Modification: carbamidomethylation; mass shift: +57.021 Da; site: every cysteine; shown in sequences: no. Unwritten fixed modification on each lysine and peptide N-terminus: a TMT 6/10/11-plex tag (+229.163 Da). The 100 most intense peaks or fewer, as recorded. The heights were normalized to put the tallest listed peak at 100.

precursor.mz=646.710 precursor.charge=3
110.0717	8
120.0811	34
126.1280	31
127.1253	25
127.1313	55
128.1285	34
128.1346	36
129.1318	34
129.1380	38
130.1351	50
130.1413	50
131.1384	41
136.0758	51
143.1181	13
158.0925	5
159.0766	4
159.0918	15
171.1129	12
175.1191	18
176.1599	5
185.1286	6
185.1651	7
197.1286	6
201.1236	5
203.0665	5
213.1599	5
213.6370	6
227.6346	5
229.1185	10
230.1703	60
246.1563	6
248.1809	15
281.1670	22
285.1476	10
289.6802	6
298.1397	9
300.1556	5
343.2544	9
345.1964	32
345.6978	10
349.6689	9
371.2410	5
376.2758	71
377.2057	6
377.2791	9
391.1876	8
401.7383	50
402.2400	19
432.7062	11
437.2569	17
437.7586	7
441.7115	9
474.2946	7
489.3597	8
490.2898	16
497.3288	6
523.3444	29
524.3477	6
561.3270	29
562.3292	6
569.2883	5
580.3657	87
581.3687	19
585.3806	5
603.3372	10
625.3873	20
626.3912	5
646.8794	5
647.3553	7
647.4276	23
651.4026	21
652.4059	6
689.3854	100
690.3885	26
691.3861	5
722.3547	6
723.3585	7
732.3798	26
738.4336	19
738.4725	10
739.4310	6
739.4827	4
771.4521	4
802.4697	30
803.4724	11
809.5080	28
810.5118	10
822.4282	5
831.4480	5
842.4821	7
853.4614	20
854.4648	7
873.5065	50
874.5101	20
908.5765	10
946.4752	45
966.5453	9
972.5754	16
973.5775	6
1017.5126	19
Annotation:
mz,ion
689.3854,b4
580.3657,y3
376.2758,y1
230.1703,tag ion
127.1313,reporter ion
130.1413,reporter ion
873.5065,b6
130.1351,reporter ion
131.1384,reporter ion
129.1380,reporter ion
128.1346,reporter ion
128.1285,reporter ion
129.1318,reporter ion
120.0811,imm(F)
126.1280,reporter ion
802.4697,b5
561.3270,b3
523.3444,y2
809.5080,b6-64
690.3885,b4 isotope
127.1253,reporter ion
651.4026,y4
874.5101,b6 isotope
853.4614,y6
625.3873,b4-64
581.3687,y3 isotope
738.4336,y5
490.2898,b2
972.5754,b7
803.4724,b5 isotope
738.4725,b5-64
908.5765,b7-64
810.5118,b6-64 isotope
377.2791,y1 isotope
966.5453,y7
854.4648,y6 isotope
377.2057,b1
973.5775,b7 isotope
739.4310,y5 isotope
652.4059,y4 isotope
562.3292,b3 isotope
497.3288,b3-64
524.3477,y2 isotope
626.3912,b4-64 isotope
691.3861,b4 2nd isotope
739.4827,b5-64 isotope
Rank 1: M[Oxidation]LAQLAVLDSAGFK (0.99)
Explained intensity: 66%
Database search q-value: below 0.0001
Organism: Synechococcus elongatus
Residues whose order the peaks leave open: none

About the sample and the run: Source species: Synechococcus elongatus PCC 7942 = FACHB-805. Digestion: trypsin. MS used: Q Exactive HF.